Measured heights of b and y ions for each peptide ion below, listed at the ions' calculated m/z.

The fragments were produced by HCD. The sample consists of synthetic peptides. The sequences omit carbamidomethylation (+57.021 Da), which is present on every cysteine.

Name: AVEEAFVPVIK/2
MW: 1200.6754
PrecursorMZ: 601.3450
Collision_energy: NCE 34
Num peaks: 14
147.11 13 y(1)
171.11 35 b(2)
260.20 18 y(2)
300.16 8 b(3)
359.27 2 y(3)
429.20 4 b(4)
456.32 100 y(4)
500.24 1 b(5)
555.39 18 y(5)
702.45 19 y(6)
773.49 25 y(7)
902.53 18 y(8)
1031.58 18 y(9)
1055.58 6 b(10)

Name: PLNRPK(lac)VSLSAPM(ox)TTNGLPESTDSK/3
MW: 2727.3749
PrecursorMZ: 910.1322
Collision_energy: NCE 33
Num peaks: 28
147.11 7 y(1)
211.14 3 b(2)
234.14 15 y(2)
349.17 7 y(3)
382.18 2 y(7)^2
389.73 7 b(6)^2
439.27 9 b(7)^2
450.22 7 y(4)
481.29 7 b(4)
482.78 13 b(8)^2
537.25 17 y(5)
582.84 7 b(10)^2
666.29 3 y(6)
747.34 32 y(14)^2
763.35 100 y(7)
778.46 6 b(6)
876.43 8 y(8)
877.53 10 b(7)
926.98 3 b(17)^2
933.45 15 y(9)
964.56 11 b(8)
1047.50 17 y(10)
1077.64 11 b(9)
1148.54 9 y(11)
1164.67 16 b(10)
1235.71 100 b(11)
1249.59 15 y(12)
1493.68 10 y(14)

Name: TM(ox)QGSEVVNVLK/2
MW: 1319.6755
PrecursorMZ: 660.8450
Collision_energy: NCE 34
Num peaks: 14
147.11 62 y(1)
249.09 85 b(2)
260.20 60 y(2)
359.27 19 y(3)
377.15 15 b(3)
434.17 5 b(4)
473.31 38 y(4)
572.38 44 y(5)
610.32 5 y(11)^2
671.45 26 y(6)
800.49 19 y(7)
887.52 27 y(8)
944.54 100 y(9)
1072.60 71 y(10)

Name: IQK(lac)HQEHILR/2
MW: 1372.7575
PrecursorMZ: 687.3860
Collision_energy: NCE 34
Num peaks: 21
175.12 28 y(1)
242.15 20 b(2)
288.20 17 y(2)
401.29 15 y(3)
442.27 24 b(3)
466.76 29 y(7)^2
487.25 2 b(7)^2
538.35 30 y(4)
566.81 51 y(8)^2
579.32 7 b(4)
630.84 18 y(9)^2
667.39 32 y(5)
707.38 5 b(5)
795.45 68 y(6)
836.43 10 b(6)
932.51 100 y(7)
973.48 9 b(7)
1086.57 9 b(8)
1132.62 75 y(8)
1199.65 5 b(9)
1260.68 3 y(9)

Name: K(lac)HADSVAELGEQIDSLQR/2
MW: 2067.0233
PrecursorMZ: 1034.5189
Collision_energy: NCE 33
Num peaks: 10
175.12 24 y(1)
303.18 2 y(2)
338.18 15 b(2)
409.22 3 b(3)
523.27 3 y(9)^2
524.25 7 b(4)
611.28 100 b(5)
710.35 50 b(6)
781.38 18 b(7)
783.38 2 b(14)^2

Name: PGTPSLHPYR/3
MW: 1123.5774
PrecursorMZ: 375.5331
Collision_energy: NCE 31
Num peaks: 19
155.08 15 b(2)
175.12 93 y(1)
218.12 5 y(3)^2
256.13 10 b(3)
286.65 10 y(4)^2
338.18 4 y(2)
345.68 10 b(7)^2
353.18 2 b(4)
435.24 100 y(3)
440.21 3 b(5)
475.74 1 b(9)^2
485.76 2 y(8)^2
514.27 4 y(9)^2
553.30 14 b(6)
572.29 13 y(4)
685.38 5 y(5)
690.36 1 b(7)
772.41 5 y(6)
869.46 6 y(7)

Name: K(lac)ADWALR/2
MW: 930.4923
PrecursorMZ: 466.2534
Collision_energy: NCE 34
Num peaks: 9
175.12 100 y(1)
272.16 15 b(2)
273.16 7 y(4)^2
288.20 15 y(2)
359.24 40 y(3)
387.19 18 b(3)
545.32 61 y(4)
660.35 54 y(5)
731.38 38 y(6)

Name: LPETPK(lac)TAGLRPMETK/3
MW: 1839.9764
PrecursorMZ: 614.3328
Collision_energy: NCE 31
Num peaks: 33
147.11 26 y(1)
189.11 1 y(3)^2
211.14 18 b(2)
248.16 45 y(2)
340.19 12 b(3)
377.20 2 y(3)
437.74 1 y(7)^2
441.23 14 b(4)
466.26 1 y(8)^2
484.26 4 b(9)^2
501.77 1 y(9)^2
538.29 1 b(5)
552.30 2 y(10)^2
605.30 10 y(5)
618.85 1 b(11)^2
652.36 9 y(11)^2
700.88 100 y(12)^2
732.90 1 b(13)^2
751.41 61 y(13)^2
761.40 2 y(6)
797.42 6 b(14)^2
815.93 31 y(14)^2
839.45 2 b(7)
847.94 1 b(15)^2
864.45 20 y(15)^2
910.49 1 b(8)
931.50 8 y(8)
967.51 1 b(9)
1002.54 4 y(9)
1103.59 11 y(10)
1303.70 2 y(11)
1400.76 4 y(12)
1501.80 1 y(13)

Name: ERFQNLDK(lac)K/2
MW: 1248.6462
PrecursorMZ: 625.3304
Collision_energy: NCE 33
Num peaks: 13
147.11 19 y(1)
286.15 4 b(2)
347.23 70 y(2)
462.26 8 y(3)
560.81 4 y(8)^2
561.28 5 b(4)
575.34 3 y(4)
675.32 10 b(5)
689.38 3 y(5)
788.40 10 b(6)
903.43 100 b(7)
964.51 4 y(7)
1103.55 15 b(8)

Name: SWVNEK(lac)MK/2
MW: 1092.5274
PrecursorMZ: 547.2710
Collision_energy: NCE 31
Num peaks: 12
147.11 23 y(1)
274.12 95 b(2)
278.15 7 y(2)
373.19 6 b(3)
410.72 1 y(6)^2
478.27 19 y(3)
503.75 3 y(7)^2
607.31 14 y(4)
721.35 52 y(5)
816.39 1 b(6)
820.42 100 y(6)
1006.50 2 y(7)

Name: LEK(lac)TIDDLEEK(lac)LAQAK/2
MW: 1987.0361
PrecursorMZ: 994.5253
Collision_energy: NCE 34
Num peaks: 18
147.11 15 y(1)
218.15 43 y(2)
243.13 32 b(2)
346.21 37 y(3)
417.25 95 y(4)
443.25 100 b(3)
530.33 60 y(5)
544.30 19 b(4)
730.45 43 y(6)
859.49 28 y(7)
887.44 4 b(7)
988.53 38 y(8)
1101.61 26 y(9)
1216.64 28 y(10)
1331.67 70 y(11)
1444.75 31 y(12)
1545.80 39 y(13)
1745.92 6 y(14)

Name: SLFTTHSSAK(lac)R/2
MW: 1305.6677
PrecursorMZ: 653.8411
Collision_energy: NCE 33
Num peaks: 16
175.12 32 y(1)
201.12 62 b(2)
348.19 20 b(3)
375.24 7 y(2)
379.20 49 y(6)^2
429.73 24 y(7)^2
446.27 8 y(3)
449.24 7 b(4)
480.25 36 y(8)^2
533.30 28 y(4)
553.78 67 y(9)^2
620.34 96 y(5)
757.40 100 y(6)
858.44 74 y(7)
959.49 79 y(8)
1106.56 42 y(9)

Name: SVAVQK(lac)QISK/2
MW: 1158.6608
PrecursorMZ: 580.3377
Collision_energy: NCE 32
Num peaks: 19
147.11 20 y(1)
187.11 100 b(2)
234.14 37 y(2)
258.14 76 b(3)
347.23 19 y(3)
357.21 9 b(4)
402.23 8 y(6)^2
407.23 1 b(7)^2
451.77 29 y(7)^2
475.29 22 y(4)
485.27 2 b(5)
675.40 33 y(5)
685.39 4 b(6)
803.46 59 y(6)
813.45 1 b(7)
902.53 37 y(7)
926.53 1 b(8)
973.57 81 y(8)
1072.64 1 y(9)

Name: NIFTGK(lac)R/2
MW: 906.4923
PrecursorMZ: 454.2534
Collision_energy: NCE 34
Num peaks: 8
175.12 19 y(1)
228.13 11 b(2)
375.20 2 b(3)
375.24 2 y(2)
432.26 12 y(3)
533.30 34 y(4)
680.37 100 y(5)
793.46 2 y(6)